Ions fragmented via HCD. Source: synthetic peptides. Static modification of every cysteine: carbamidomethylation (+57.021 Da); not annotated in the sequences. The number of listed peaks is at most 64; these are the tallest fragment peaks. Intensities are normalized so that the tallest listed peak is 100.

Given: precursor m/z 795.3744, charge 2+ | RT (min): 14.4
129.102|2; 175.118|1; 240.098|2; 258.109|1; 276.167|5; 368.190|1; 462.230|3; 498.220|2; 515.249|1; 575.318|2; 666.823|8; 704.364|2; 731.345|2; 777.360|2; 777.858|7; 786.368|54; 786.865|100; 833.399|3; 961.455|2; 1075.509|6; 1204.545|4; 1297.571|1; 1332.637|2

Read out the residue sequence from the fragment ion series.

Converting the precursor at m/z 795.3744 (2+) to neutral mass gives 1588.734 Da.

In the y series, reading runs from the C-terminus and begins at water plus a proton (19.018):
y1 175.118: +156.100 = R
y2 276.167: +101.049 = T
y(n) 462.230: +186.063 = a gap that fits W, or A + D, or E + G (order open)
y(n) 575.318: +113.088 = L/I
y(n) 704.364: +129.046 = E
y(n) 833.399: +129.035 = E
y(n) 961.455: +128.056 = Q
y(n) 1075.509: +114.054 = N
y(n) 1204.545: +129.036 = E
y(n) 1332.637: +128.092 = K
The last y ion falls 257.10 short of MH+, which corresponds to a gap that fits A + W, or E + Q (order open)

The b series is read from the N-terminus and starts from a proton (1.007):
b2 258.109: +257.102 = a gap that fits A + W, or C(+57.02) + P, or E + Q (order open)
b4 515.249: +257.140 = a gap that fits E + K, or R + T (order open)

What the steps support is [257.102 Da]KENQEEL[186.063 Da]TR; they leave the rest open. I and L are not distinguished.

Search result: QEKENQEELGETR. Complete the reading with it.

Gap 257.102 -> QE (257.101)
Gap 186.063 -> GE (186.064)
Total: 1588.733 Da calculated, 1588.734 Da from the precursor.

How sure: firm
Fragment assignments:
* 786.865 = precursor-NH3^2
* 786.368 = precursor-H2O^2
* 666.823 = y11^2
* 1075.509 = y9
* 276.167 = y2
* 1204.545 = y10
* 462.230 = y4
* 833.399 = y7
* 575.318 = y5
* 704.364 = y6
* 961.455 = y8
* 1332.637 = y11
* 498.220 = b4-NH3
* 240.098 = b2-H2O
* 731.345 = y12^2
* 258.109 = b2
* 175.118 = y1
* 1297.571 = b11-NH3
* 368.190 = b3-H2O
* 515.249 = b4